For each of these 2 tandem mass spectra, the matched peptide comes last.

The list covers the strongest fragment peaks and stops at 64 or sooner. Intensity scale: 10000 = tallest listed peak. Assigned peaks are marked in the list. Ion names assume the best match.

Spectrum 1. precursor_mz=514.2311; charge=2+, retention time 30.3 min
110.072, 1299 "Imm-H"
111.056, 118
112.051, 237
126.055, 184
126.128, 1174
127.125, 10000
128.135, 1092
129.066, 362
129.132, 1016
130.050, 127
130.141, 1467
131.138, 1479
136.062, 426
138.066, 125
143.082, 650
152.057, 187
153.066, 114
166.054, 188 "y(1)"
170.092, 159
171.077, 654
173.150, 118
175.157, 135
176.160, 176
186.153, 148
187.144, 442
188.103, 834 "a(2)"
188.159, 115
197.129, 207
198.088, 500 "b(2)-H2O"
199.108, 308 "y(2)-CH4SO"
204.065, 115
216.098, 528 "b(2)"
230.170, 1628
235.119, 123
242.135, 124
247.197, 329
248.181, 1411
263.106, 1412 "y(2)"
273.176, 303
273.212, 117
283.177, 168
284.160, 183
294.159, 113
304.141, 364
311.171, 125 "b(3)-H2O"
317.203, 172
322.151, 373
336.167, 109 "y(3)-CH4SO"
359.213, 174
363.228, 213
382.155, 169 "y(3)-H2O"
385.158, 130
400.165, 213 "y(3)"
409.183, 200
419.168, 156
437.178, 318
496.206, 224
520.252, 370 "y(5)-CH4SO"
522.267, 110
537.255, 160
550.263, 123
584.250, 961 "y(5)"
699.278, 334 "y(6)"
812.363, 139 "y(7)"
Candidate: NTIDPSHPM(+15.99) - 0.95
Bond coverage: 6 of 8
Protein match: Alanine--tRNA ligase, cytoplasmic (AARS1, P49588)
Location: 55-63
Order not fixed by the main ion series: N1-T2, P5-S6

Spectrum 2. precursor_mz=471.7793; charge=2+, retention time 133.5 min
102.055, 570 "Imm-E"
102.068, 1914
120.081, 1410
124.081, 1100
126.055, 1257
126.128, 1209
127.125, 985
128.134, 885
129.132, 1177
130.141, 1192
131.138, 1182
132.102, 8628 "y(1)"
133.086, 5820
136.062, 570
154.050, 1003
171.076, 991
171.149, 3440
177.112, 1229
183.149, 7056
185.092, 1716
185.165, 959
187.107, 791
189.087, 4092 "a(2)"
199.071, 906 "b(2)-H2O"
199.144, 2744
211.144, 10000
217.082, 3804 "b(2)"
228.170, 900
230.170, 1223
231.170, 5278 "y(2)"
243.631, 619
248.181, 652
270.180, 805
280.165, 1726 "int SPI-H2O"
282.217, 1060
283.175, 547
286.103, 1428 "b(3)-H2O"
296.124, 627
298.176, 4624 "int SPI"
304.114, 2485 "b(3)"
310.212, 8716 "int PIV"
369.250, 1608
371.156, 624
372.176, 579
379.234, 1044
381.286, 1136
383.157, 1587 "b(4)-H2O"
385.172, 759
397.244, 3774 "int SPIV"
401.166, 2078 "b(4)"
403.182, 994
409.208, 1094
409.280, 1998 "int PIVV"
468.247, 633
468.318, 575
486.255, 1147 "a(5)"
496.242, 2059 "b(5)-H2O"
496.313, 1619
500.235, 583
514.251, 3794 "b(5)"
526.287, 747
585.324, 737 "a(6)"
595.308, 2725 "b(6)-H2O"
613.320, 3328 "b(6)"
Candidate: SESPIVVVL - 0.99
Bond coverage: 7 of 8
Order not fixed by the main ion series: S1-E2

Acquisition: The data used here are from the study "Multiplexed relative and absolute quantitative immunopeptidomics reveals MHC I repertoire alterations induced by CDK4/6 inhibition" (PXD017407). Source organism: Homo sapiens. The study develops a quantitative immunopeptidomics platform that uses heavy isotope-coded peptide MHC standards and TMT multiplexing to measure MHC class I peptide repertoire changes. Melanoma cell lines were treated with the CDK4/6 inhibitor palbociclib (1 or 10 µM, 72 h) or DMSO, with three biological replicates per condition pooled into TMT 6-plex runs; interferon-gamma stimulation was also profiled. The sample: strain: SK-MEL-5; material: cultured cells; extract: MHC class I immunoprecipitated peptides. Enzyme field: none; sample not digested. MS2 spectra: HCD, acquired on Q Exactive HF.